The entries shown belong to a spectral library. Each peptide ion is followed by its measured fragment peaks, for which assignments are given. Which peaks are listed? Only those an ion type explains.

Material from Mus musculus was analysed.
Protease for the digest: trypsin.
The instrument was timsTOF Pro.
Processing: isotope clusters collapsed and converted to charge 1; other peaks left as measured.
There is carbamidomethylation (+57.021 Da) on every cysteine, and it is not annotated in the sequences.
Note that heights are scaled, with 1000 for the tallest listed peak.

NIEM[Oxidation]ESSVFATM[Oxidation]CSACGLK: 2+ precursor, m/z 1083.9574
357.174 / 12 b3, 477.248 / 17 y4, 504.212 / 19 b4, 633.254 / 30 b5
635.315 / 15 y6, 720.284 / 53 b6, 789.305 / 39 b7-H2O, 795.350 / 30 y7
807.322 / 17 b7, 888.375 / 74 b8-H2O, 1043.431 / 65 y9, 1051.961 / 27 precursor-CH4SO++
1052.455 / 51 precursor-CH4SO++ iso1, 1114.466 / 55 y10, 1124.493 / 17 b10, 1261.535 / 44 y11
1810.752 / 58 y16, 1939.790 / 64 y17, 2166.915 / 1000 precursor
Match confidence: near certain

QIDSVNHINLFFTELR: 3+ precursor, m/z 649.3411
339.163 / 44 b3-H2O, 340.150 / 75 b3-NH3, 397.691 / 105 b7++, 445.225 / 44 b8-H2O++
500.278 / 50 y4-H2O, 518.294 / 359 y4, 526.253 / 57 b5-NH3, 639.313 / 102 b6-H2O
665.359 / 640 y5, 776.365 / 76 b7-H2O, 777.348 / 73 b7-NH3, 795.428 / 48 y13++
812.430 / 400 y6, 844.429 / 139 y14-NH3++, 925.511 / 124 y7, 1004.474 / 255 b9-NH3
1021.498 / 80 b9, 1039.556 / 260 y8, 1152.645 / 58 y9, 1263.658 / 67 b11-H2O
1403.755 / 64 y11, 1704.863 / 1000 y14, 1817.946 / 106 y15
Match confidence: near certain